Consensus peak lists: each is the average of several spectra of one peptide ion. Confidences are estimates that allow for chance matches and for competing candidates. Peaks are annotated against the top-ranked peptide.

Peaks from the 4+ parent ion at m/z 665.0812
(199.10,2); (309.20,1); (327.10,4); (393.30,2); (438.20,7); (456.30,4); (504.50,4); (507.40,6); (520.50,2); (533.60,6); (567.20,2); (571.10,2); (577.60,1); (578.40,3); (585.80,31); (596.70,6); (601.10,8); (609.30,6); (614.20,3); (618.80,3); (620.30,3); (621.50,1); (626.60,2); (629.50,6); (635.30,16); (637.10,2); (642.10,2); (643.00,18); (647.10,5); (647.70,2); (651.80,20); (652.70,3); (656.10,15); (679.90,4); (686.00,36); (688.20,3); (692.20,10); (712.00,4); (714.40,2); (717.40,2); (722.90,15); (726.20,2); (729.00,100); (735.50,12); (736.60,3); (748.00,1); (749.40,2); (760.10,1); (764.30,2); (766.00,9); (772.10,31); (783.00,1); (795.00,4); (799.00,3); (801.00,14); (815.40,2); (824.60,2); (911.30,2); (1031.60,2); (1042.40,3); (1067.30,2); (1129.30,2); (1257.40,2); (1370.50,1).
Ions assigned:
- y4, 507.40
- y5 +A, 578.40
- y8++ +KFW, 520.50
- y9++ +M, 585.80
- y10++ +V, 635.30
- y11++ +L, 692.20
- y12+++ +K, 504.50
- y13+++ +S, 533.60
- y14+++ +L, 571.10
- y15+++ +N, 609.30
- y16+++ +T, 643.00
- y18+++ +EE, 729.00
- y19+++ +E, 772.10
- y21+++ +AS, 824.60
- y18-H2O+++, 722.90
- y19-H2O+++, 766.00
- b4-H2O, 327.10
- b10-H2O, 1042.40
- b12-H2O++, 629.50
- b14-H2O++, 735.50
- y17+++ or b13-H2O++, 686.00
- b15-H2O++ or y20+++, 801.00
Call: EGASEEETNLSKLVMKFWANFAR
Assignment confidence: 99%
Modified residues: none | Elemental formula: C118H181N31O37S | Bonds covered: 14 of 22

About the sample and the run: Species of origin: Rattus norvegicus. Fragmentation was carried out by CID. Low-resolution MS/MS; allow 0.5 m/z on fragment masses.